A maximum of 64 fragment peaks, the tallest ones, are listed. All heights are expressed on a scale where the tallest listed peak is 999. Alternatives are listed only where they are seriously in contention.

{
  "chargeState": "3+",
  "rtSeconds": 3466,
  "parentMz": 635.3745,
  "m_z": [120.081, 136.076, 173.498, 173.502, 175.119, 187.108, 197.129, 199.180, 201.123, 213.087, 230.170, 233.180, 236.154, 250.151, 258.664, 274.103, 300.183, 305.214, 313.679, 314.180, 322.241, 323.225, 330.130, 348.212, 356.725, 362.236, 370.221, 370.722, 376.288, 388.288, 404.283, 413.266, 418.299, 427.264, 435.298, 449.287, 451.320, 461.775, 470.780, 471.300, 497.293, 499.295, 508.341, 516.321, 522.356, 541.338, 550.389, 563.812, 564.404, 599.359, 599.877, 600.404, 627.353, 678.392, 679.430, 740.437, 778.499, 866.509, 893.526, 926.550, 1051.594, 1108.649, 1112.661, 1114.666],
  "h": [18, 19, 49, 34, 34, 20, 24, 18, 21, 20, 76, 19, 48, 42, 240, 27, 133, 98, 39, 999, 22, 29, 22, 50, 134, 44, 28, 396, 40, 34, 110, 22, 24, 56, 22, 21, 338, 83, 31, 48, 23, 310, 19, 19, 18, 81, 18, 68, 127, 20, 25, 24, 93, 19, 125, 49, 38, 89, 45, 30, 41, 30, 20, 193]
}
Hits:
1) [TMTpro]-GHQLLSADVDIK[TMTpro], 99%
Modifications: a TMTpro tag on the N-terminus and a TMTpro tag on K12; Chemical formula: C72[13C]14H144N18[15N]4O25; Calculated monoisotopic mass: 1903.1024 Da; Error: -0.4 ppm; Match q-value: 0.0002
Fragment annotation: b3++ (314.18) | b4++ (370.72) | y1 (451.32) | b2 (499.30) | y2 (564.40) | y3 (679.43) | whole tag (305.21) | b3 (627.35) | b6-H2O++ (461.78) | b8++ (563.81) | b5++ (427.26) | b4 (740.44) | a2 (471.30) | y5 (893.53) | b1 (362.24) | b2++ (250.15) | y7 (1051.59) | y4 (778.50) | b6++ (470.78) | int(SAD) (274.10) | b7-H2O++ (497.29) | int(DVD) (330.13) | int(LS) (201.12) | a3 (599.36)

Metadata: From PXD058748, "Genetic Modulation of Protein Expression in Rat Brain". The sample comes from Rattus norvegicus. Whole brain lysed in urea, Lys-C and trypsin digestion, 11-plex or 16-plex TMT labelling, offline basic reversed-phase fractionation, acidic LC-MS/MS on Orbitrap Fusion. Experimental condition: material: whole brain. Digestion: trypsin. Instrument = Orbitrap Fusion; fragmentation = HCD.